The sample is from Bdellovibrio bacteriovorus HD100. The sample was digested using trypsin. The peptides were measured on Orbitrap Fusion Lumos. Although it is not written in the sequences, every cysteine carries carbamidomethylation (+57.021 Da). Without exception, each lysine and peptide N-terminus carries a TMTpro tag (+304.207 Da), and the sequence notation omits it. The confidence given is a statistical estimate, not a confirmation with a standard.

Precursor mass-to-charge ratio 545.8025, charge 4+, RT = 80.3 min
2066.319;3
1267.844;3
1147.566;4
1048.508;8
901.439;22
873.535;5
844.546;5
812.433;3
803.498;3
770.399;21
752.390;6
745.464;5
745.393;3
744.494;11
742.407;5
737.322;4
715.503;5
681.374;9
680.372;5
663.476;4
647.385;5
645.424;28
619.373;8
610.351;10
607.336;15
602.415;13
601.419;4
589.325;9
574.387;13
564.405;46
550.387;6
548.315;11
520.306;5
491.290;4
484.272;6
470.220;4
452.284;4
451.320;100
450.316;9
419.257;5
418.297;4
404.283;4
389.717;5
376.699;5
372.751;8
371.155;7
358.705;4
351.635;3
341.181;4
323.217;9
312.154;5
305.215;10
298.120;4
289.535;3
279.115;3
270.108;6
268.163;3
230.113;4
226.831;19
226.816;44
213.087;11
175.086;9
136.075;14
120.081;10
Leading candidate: NTSYMFVTGPDVIK
Conf.: 99%
Modified residues: only the fixed ones; Chemical formula: C87[13C]14H160N18[15N]4O28S; Monoisotopic mass: 2179.1844 Da; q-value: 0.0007; Measured neutral mass: 2179.181 Da; Stretches of unproven order: T8-D11
Ion assignments:
- 451.320: y1
- 564.405: y2
- 901.439: b5
- 770.399: b4
- 607.336: b3
- 136.075: imm(Y)
- 213.087: internal PD
- 120.081: imm(F)
- 305.215: whole tag
- 589.325: b3-H2O
- 1048.508: b6
- 371.155: internal TGPD
- 752.390: b4-H2O
- 270.108: internal GPD
- 520.306: b2
- 742.407: a4
- 419.257: b1
- 312.154: internal PDV
- 663.476: y3
- 1147.566: b7
- 279.115: internal MF
Apparently also in the isolation window: VVAAVEAQLK [z=3] - b3 574.387, b4 645.424, b5 744.494, b6 873.535